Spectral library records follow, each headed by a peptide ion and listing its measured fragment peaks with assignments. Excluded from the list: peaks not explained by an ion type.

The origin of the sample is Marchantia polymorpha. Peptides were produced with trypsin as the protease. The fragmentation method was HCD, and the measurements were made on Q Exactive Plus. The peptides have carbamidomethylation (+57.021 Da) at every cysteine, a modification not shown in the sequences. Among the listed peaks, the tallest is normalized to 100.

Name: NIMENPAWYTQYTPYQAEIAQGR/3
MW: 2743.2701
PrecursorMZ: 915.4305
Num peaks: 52
101.071 6 immonium Q
104.053 6 immonium M
136.075 34 immonium Y
159.091 9 immonium W
175.119 4 y1
200.139 48 a2
212.102 5 internal NP
228.134 32 b2
230.113 10 internal TQ
232.139 11 y2
233.127 12 internal PY-CO
237.122 5 internal YT-CO
247.107 5 internal YT-H2O
261.091 6 internal ME
261.123 8 internal PY
265.117 4 internal YT
283.139 5 internal NPA
292.128 4 internal QY
355.175 5 internal PAW
359.174 10 b3
360.199 9 y3
375.132 9 internal MEN
389.180 11 internal PYQ
393.175 9 internal YTQ
431.235 20 y4
460.219 4 a4
469.217 3 internal NPAW
488.215 6 b4
518.240 4 internal PAWY
544.318 13 y5
558.278 4 y10-NH3^2+
566.789 26 y10^2+
585.233 3 b5-NH3
589.257 4 internal PYQAE
602.261 8 b5
617.313 9 y11^2+
673.361 15 y6
744.398 27 y7
747.342 5 internal PAWYTQ
753.322 7 b7-NH3
770.347 8 b7
855.432 3 y8-NH3
872.456 16 y8
939.401 6 b8-NH3
956.427 10 b8
1035.519 8 y9
1115.548 3 y10-NH3
1119.490 5 b9
1132.571 100 y10
1233.619 22 y11
1396.683 11 y12
1524.746 3 y13
Est. probability: 0.99

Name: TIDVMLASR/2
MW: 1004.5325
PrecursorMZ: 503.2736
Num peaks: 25
104.053 1 immonium M
158.092 2 y1-NH3
175.118 7 y1
187.109 4 internal DV-CO
187.143 100 a2
197.128 2 b2-H2O
215.102 2 internal DV
215.138 15 b2
245.126 2 y2-NH3
262.151 3 y2
312.155 1 b3-H2O
316.161 3 y3-NH3
330.165 13 b3
333.187 5 y3
346.142 4 internal DVM
401.237 2 a4
429.232 2 b4
446.271 10 y4
459.227 2 internal IDVM
577.310 21 y5
676.378 17 y6
773.394 2 y7-H2O
774.384 2 y7-NH3
791.405 82 y7
904.485 2 y8
Est. probability: 0.99

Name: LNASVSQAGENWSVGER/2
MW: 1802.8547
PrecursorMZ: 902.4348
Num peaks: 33
102.055 9 immonium E
175.118 23 y1
187.107 5 internal SV
211.107 7 b2-NH3
228.134 45 b2
240.133 11 internal ASV-H2O
258.106 5 internal AGE
258.144 6 internal ASV
287.134 5 y2-NH3
299.169 21 b3
361.182 29 y3
368.192 18 b4-H2O
369.171 5 b4-NH3
386.202 18 b4
460.246 12 y4
467.257 14 b5-H2O
547.276 21 y5
716.330 5 y6-NH3
733.352 15 y6
771.389 7 b8
847.402 23 y7
893.417 11 parent-H2O^2+
893.908 7 parent-NH3^2+
976.438 11 y8
1015.453 5 y9-H2O
1016.451 6 y9-NH3
1033.465 90 y9
1104.503 69 y10
1215.522 7 y11-NH3
1232.559 34 y11
1301.567 7 y12-H2O
1319.595 100 y12
1505.690 21 y14
Est. probability: 0.99

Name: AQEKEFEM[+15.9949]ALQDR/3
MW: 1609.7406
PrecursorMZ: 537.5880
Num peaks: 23
101.071 21 immonium Q
102.055 31 immonium E
104.053 25 immonium M
120.081 52 immonium F
175.119 93 y1
183.076 60 b2-NH3
200.102 74 b2
290.144 21 y2
369.175 21 internal EKE-H2O
387.189 17 internal EKE
418.203 76 y3
516.256 28 parent-CH4SO^3+
531.289 78 y4
602.325 100 y5
641.810 22 y10^2+
685.366 26 y6-CH4SO
697.326 17 y11-H2O^2+
706.334 26 y11^2+
749.361 25 y6
761.843 18 y12-NH3^2+
862.396 20 b7
961.479 21 y8-CH4SO
1090.519 20 y9-CH4SO
Est. probability: 0.99